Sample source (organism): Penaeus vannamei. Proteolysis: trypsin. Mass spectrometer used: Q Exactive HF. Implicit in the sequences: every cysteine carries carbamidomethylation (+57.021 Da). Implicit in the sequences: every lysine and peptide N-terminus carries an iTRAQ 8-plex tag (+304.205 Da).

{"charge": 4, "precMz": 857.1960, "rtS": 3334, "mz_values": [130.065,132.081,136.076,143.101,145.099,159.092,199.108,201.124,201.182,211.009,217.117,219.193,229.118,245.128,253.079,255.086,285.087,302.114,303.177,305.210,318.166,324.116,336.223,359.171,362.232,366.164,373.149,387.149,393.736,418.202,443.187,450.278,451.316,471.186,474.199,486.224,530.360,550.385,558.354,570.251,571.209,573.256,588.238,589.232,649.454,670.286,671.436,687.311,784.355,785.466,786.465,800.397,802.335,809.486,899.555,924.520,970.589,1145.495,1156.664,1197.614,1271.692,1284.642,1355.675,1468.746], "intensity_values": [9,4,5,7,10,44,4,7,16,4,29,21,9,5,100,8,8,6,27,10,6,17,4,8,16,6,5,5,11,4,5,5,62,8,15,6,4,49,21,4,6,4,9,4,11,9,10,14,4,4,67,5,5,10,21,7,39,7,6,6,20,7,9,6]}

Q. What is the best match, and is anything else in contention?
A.
1) GPVLDIAWDPFNDNVIASGSEDCVVK 0.99

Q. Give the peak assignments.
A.
mz,ion
159.092,imm(W)
201.124,int LD-CO
229.118,int LD
245.128,int PF
302.114,int WD
305.210,intact tag
359.171,int PFN
362.232,b1+
373.149,int AWD
443.187,int NDNV
451.316,y1+
474.199,int DPFN
530.360,a3+
550.385,y2+
558.354,b3+
588.238,int PFNDN
649.454,y3+
671.436,b4+
687.311,int PFNDNV
786.465,b5+
809.486,y4+
899.555,b6+
924.520,y5+
970.589,b7+
1156.664,b8+
1197.614,y8+
1271.692,b9+
1284.642,y9+
1355.675,y10+
1468.746,y11+

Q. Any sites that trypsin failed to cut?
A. Missed sites: 0.

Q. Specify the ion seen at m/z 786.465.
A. m/z 786.465: b5+, the first 5 residues (GPVLD), charge 1+.

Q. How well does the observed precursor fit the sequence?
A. Theory gives m/z 857.1931; the error is then +3.3 ppm.

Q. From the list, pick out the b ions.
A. b1, b3, b4, b5, b6, b7, b8 and b9.